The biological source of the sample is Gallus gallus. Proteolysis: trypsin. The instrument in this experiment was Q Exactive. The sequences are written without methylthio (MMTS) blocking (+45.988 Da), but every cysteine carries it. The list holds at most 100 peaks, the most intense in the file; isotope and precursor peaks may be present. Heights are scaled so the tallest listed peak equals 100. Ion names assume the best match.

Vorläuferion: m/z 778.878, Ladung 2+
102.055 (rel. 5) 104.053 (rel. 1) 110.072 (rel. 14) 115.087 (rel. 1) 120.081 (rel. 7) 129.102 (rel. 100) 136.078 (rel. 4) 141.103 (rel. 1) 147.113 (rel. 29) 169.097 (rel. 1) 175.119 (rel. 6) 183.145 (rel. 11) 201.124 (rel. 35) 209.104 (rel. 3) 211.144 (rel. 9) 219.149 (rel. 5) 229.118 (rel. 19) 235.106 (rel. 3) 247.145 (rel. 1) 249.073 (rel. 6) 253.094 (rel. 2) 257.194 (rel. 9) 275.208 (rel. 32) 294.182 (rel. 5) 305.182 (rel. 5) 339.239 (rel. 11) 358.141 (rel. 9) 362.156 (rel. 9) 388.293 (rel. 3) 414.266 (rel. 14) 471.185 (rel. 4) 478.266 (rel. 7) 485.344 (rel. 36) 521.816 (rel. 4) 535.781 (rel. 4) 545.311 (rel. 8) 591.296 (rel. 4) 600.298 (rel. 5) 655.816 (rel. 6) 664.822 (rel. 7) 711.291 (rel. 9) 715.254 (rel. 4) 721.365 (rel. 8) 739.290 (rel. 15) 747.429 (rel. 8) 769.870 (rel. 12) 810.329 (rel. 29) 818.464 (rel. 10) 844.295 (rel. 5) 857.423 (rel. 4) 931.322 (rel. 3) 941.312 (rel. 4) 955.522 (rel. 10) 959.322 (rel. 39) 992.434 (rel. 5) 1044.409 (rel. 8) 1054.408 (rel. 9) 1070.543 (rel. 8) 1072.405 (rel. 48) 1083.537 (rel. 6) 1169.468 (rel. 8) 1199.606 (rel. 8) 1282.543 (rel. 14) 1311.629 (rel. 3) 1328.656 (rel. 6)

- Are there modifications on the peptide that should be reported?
  No, none to report.

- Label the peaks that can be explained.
  y1 at 147.113; y2 at 275.208; y3 at 388.293; y4 at 485.344; y6 at 747.429; y7 at 818.464; y8 at 955.522; y8^2 at 478.266; y9 at 1070.543; y9^2 at 535.781; y10 at 1199.606; y10^2 at 600.298; y11 at 1328.656; y11^2 at 664.822; y12^2 at 721.365; b2 at 229.118; b6 at 739.290; b7 at 810.329; b8 at 959.322; b9 at 1072.405; b10 at 1169.468; b11 at 1282.543; y1-H2O at 129.102; y10-H2O^2 at 591.296; y11-NH3 at 1311.629; y11-H2O^2 at 655.816; b8-H2O at 941.312; b9-H2O at 1054.408; a2 at 201.124; a6 at 711.291; a9 at 1044.409; p-H2O^2 at 769.870; int HA at 209.104; int IP at 211.144; int DH at 253.094; int PIK at 339.239; int HACI at 471.185; imm(E) at 102.055; imm(H) at 110.072

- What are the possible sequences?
  DLEEDHACIPIKK 0.99

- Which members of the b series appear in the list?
  b2, b6, b7, b8, b9, b10 and b11.